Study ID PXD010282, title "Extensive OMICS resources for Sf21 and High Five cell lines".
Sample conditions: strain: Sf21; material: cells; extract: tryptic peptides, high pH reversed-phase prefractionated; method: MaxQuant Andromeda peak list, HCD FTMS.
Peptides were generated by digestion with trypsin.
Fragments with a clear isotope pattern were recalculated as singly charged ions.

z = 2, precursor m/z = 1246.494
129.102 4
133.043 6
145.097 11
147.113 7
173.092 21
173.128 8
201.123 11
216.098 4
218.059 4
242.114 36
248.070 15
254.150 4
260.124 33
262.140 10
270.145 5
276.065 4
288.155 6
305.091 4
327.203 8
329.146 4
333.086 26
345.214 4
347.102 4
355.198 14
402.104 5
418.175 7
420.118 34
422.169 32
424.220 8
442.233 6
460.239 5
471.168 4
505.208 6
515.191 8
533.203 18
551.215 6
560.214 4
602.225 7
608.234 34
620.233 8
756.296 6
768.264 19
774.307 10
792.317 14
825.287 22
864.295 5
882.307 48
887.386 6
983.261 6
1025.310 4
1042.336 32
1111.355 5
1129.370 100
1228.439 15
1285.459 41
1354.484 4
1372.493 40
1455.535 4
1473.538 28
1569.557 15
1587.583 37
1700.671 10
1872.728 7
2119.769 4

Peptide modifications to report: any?
Yes, the peptide bears carbamidomethylation on C6, carbamidomethylation on C16, carbamidomethylation on C19 and carbamidomethylation on C22.

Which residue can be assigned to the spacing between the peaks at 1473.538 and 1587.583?
Gap of 114.045 observed, consistent with residue mass 114.043 for asparagine (N).

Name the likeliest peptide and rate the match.
TASLSC[Carbamidomethyl]GDINTSGVSC[Carbamidomethyl]GGC[Carbamidomethyl]GEC[Carbamidomethyl]DK
Assignment confidence: near certain

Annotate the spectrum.
147.113 y_1; 262.140 y_2; 422.169 y_3; 551.215 y_4; 608.234 y_5; 768.264 y_6; 825.287 y_7; 882.307 y_8; 1042.336 y_9; 1129.370 y_10; 1228.439 y_11; 1285.459 y_12; 1372.493 y_13; 1473.538 y_14; 1587.583 y_15; 1700.671 y_16; 1872.728 y_18; 2119.769 y_20; 173.092 b_2; 260.124 b_3; 460.239 b_5; 792.317 b_8; 129.102 y_1-H2O; 533.203 y_4-H2O; 864.295 y_8-H2O; 1025.310 y_9-NH3; 1111.355 y_10-H2O; 1354.484 y_13-H2O; 1455.535 y_14-H2O; 242.114 b_3-H2O; 355.198 b_4-H2O; 442.233 b_5-H2O; 774.307 b_8-H2O; 887.386 b_9-H2O; 145.097 a_2; 173.128 int SL-CO; 201.123 int SL; 216.098 int NT; 218.059 int C[Carbamidomethyl]G; 248.070 int SC[Carbamidomethyl]; 270.145 int SLS-H2O; 276.065 int C[Carbamidomethyl]D; 288.155 int SLS; 305.091 int SC[Carbamidomethyl]G; 333.086 int C[Carbamidomethyl]GD; 347.102 int C[Carbamidomethyl]GE; 418.175 int LSC[Carbamidomethyl]G; 420.118 int SC[Carbamidomethyl]GD; 133.043 immonium C(cam)

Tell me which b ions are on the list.
b2, b3, b5 and b8.